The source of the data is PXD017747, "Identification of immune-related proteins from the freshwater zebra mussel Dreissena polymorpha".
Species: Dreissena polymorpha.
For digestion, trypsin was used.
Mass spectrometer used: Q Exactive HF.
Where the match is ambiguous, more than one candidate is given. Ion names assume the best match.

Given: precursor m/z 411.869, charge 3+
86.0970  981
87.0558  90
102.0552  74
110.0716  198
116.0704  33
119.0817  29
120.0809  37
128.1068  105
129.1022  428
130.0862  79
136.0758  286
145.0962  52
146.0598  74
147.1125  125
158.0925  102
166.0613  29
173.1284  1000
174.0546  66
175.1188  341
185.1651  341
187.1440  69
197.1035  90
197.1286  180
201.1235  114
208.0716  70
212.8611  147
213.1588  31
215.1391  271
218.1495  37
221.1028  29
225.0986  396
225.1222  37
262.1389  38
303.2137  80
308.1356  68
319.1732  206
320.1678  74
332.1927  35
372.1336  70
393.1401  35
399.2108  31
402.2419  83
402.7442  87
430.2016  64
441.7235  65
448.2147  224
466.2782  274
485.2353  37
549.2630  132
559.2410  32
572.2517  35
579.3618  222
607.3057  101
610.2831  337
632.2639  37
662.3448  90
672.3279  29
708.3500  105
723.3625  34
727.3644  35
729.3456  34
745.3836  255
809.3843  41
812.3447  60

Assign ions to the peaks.
  86.0970 imm L/I
  102.0552 imm E
  110.0716 imm H
  158.0925 y1-17
  173.1284 a2
  175.1188 y1
  201.1235 b2
  319.1732 y3
  372.1336 internal SHM[Oxidation]
  430.2016 y4-18
  448.2147 y4
  549.2630 y5
  572.2517 b5
  662.3448 y6
  745.3836 y7-64
  809.3843 y7

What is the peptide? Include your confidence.
SLSHM[Oxidation]LTESGR
P(correct): 99%
Close rivals: none found

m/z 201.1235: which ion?
m/z 201.1235 is b2: the first 2 residues (SL), charge 1+.

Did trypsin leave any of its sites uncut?
Missed cleavages: none.

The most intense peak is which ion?
For m/z 173.1284, the assignment is a2: the first 2 residues (SL), charge 1+, minus CO.